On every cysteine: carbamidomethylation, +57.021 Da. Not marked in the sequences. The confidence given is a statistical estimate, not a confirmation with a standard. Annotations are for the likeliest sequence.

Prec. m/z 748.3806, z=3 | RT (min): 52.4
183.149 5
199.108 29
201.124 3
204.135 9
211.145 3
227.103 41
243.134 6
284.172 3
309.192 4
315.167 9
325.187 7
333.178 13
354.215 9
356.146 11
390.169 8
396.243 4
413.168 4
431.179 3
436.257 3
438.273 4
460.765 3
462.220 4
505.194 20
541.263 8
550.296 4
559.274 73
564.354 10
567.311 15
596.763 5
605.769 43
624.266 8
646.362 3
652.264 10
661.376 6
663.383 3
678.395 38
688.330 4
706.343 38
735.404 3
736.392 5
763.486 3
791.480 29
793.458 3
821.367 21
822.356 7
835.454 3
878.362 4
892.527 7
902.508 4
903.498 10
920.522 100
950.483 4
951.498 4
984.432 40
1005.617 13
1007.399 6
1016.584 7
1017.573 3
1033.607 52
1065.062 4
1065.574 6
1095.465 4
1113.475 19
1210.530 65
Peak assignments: 204.135 y2 +GK | 333.178 y3 +E | 462.220 y4 +E | 559.274 y5 +P | 706.343 y6 +F | 821.367 y7 +D | 984.432 y8 +Y | 1113.475 y9 +E | 1210.530 y10 +P | 605.769 y10^2 | 354.215 b4 | 564.354 b6 +PL | 678.395 b7 +N | 791.480 b8 +L | 396.243 b8^2 | 920.522 b9 +E | 460.765 b9^2 | 1033.607 b10 +I | 315.167 y3-H2O | 541.263 y5-H2O | 688.330 y6-H2O | 1095.465 y9-H2O | 596.763 y10-H2O^2 | 902.508 b9-H2O | 903.498 b9-NH3 | 1016.584 b10-NH3 | 763.486 a8 | 892.527 a9 | 1005.617 a10 | 183.149 int PL-CO | 199.108 int PE-CO | 211.145 int PL | 227.103 int PE | 243.134 int LE | 325.187 int PLN | 356.146 int PEE | 390.169 int PEY | 413.168 int PEEG | 438.273 int PLNL | 505.194 int PEYD | 652.264 int PEYDF
Best match: KGPAPLNLEIPEYDFPEEGK (confidence 99%)
Modifications: none
Molecular formula: C103H155N23O33
Calculated monoisotopic mass: 2242.1158 Da
Precursor error: +1.9 ppm
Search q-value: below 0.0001

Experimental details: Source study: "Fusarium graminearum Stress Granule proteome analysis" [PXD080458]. Biological source: Fusarium graminearum. Sample details: extract: stress granule-enriched fraction. Enzymatic digestion was performed using trypsin. For these measurements the instrument was Q Exactive.